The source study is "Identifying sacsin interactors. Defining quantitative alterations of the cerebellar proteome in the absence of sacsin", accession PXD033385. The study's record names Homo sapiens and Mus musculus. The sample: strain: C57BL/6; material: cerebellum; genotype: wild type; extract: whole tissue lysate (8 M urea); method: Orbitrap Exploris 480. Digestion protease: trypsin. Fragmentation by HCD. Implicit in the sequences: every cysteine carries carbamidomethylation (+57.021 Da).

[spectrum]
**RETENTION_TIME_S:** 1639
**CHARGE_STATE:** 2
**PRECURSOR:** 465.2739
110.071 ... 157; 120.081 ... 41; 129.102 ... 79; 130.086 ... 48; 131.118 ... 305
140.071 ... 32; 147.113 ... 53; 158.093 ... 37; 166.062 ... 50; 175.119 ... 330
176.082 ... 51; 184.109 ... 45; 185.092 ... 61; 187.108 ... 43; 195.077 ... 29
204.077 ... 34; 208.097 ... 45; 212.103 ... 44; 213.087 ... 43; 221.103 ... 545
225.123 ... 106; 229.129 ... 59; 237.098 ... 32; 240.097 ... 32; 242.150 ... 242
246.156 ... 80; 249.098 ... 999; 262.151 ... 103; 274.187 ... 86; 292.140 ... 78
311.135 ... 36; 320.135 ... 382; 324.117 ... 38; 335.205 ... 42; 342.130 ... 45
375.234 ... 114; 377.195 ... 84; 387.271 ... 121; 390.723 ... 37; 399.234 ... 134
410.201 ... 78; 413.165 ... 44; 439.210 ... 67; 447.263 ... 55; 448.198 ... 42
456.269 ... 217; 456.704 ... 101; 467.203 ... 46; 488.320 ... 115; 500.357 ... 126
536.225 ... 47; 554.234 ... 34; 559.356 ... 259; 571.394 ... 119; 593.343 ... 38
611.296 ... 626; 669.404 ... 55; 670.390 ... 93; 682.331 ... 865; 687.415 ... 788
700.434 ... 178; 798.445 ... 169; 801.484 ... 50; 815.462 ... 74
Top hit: QTEALIVR (99%)
Modifications: none | Molecular formula: C40H72N12O13 | Bond coverage: 7 of 7 | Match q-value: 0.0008 | Observed mass: 928.533 Da
Annotation: 175.119 y1; 274.187 y2; 387.271 y3; 500.357 y4; 571.394 y5; 700.434 y6; 801.484 y7; 158.093 y1-NH3; 212.103 b2-H2O; 213.087 b2-NH3; 342.130 b3-NH3; 413.165 b4-NH3; 456.269 p-H2O²⁺
Probable second peptide in the scan: LQQALLSR [z=2] - 242.150 b2; 262.151 y2; 375.234 y3; 488.320 y4; 559.356 y5; 687.415 y6